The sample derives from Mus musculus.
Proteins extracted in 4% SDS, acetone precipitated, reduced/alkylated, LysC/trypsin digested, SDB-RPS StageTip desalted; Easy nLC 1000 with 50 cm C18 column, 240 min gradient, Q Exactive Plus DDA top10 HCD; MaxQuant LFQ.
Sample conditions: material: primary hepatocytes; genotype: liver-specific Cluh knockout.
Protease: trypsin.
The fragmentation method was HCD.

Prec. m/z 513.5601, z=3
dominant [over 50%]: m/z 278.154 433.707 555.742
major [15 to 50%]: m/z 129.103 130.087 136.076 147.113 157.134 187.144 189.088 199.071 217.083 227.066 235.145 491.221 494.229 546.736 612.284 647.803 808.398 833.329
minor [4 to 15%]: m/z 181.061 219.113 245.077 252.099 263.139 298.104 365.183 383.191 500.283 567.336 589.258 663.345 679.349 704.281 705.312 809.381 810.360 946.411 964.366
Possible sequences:
1) EDALEDTRDSEMK - very high, 99%
PTMs: none
Elemental formula: C60H99N17O28S
Monoisotopic mass: 1537.6566 Da
Mass error: +1.2 ppm
Share of listed intensity explained: 64%
Bonds covered: 9 of 12
Protein's organism: Mus musculus
Observed mass: 1537.658 Da
Order not fixed by the main ion series: T7-D9, S10-E11
Assigned peaks:
y1 +K	147.11
y2 +M	278.15
y4 +SE	494.23
y7 2+ +TRD	433.71
y8 2+ +D	491.22
y9 2+ +E	555.74
y10 2+ +L	612.28
y11 2+ +A	647.80
y12 2+ +D	705.31
b2 +ED	245.08
y1-H2O	129.10
y1-NH3	130.09
y9-H2O 2+	546.74
b2-H2O	227.07
b3-H2O	298.10
a2	217.08